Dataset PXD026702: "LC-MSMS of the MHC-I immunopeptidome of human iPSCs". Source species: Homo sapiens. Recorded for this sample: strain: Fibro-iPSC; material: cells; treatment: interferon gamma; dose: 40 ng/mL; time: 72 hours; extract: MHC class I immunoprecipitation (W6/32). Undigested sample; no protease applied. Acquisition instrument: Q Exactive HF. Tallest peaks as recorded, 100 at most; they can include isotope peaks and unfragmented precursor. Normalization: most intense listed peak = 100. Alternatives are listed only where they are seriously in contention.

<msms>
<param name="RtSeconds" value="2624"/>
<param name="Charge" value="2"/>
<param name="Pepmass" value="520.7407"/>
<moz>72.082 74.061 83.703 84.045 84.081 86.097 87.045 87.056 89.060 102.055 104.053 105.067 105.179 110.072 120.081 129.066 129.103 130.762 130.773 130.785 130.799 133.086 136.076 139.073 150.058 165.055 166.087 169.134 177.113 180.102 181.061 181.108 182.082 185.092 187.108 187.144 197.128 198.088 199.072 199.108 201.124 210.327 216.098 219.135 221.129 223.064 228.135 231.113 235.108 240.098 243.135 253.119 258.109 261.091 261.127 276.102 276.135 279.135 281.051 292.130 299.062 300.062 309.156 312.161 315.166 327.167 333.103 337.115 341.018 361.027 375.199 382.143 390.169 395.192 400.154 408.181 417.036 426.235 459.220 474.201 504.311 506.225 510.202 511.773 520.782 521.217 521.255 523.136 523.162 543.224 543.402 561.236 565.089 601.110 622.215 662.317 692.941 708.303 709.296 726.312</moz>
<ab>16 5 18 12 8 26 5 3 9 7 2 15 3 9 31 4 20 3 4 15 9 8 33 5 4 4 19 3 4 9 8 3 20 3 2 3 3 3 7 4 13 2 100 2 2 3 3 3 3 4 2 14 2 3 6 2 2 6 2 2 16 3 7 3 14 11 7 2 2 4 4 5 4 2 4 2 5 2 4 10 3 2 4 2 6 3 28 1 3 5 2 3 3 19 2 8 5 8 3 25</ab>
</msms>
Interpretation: SQVPTQM[Oxidation]SF
Assignment confidence: 99%
Competing matches: none
Elemental formula: C44H69N11O16S; Calculated mass: 1039.4644 Da; Explained intensity: 40%; Organism: Homo sapiens; Measured neutral mass: 1039.467 Da
Fragment matches:
* 72.082 = imm. V
* 74.061 = imm. T
* 84.045 = imm. Q-NH3
* 104.053 = imm. M
* 120.081 = imm. F
* 166.087 = y1+
* 198.088 = b2-H2O+
* 199.072 = b2-NH3+
* 216.098 = b2+
* 235.108 = y2-H2O+
* 253.119 = y2+
* 309.156 = internal PTQ-H2O
* 315.166 = b3+
* 327.167 = internal PTQ
* 382.143 = y3-H2O+
* 395.192 = b4-NH3+
* 400.154 = y3+
* 426.235 = internal QVPT
* 474.201 = internal PTQM[Oxidation]
* 510.202 = y4-H2O+
* 561.236 = internal PTQM[Oxidation]S
* 662.317 = y6-CH4SO+
* 708.303 = y6-H2O+
* 726.312 = y6+